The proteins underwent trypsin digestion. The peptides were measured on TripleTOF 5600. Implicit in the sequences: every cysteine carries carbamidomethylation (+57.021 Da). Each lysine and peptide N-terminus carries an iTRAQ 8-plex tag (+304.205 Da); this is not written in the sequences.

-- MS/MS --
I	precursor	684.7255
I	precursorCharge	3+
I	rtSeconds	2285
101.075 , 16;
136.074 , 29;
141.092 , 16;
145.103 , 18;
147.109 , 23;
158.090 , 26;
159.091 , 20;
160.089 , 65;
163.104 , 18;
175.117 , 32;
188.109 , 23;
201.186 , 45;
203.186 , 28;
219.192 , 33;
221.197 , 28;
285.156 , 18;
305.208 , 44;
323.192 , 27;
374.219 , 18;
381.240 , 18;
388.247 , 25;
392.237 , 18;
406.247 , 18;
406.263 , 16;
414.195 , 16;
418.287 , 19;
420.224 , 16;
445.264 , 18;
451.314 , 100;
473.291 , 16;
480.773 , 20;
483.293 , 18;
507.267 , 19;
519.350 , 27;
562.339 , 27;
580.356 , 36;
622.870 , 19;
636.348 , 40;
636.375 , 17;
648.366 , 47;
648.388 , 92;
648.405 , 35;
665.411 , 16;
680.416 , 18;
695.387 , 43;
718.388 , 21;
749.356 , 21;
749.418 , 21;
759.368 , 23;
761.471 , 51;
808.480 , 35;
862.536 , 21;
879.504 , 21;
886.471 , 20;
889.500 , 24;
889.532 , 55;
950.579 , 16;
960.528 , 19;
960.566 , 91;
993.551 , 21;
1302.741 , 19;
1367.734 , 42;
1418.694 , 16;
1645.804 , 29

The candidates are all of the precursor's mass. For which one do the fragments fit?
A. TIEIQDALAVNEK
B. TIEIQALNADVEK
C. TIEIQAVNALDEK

C. How many b and y ions match? 7 for A, 8 for B and 12 for C.

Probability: 99%
Identified fragments:
y1: 451.314
y2: 580.356
y3: 695.387
y4: 808.480
y5: 879.504
y6: 993.551
b1: 406.263
b2: 519.350
b3: 648.388
b4: 761.471
b5: 889.532
b6: 960.566
y2-H2O: 562.339
internal AVN: 285.156
internal NALD: 414.195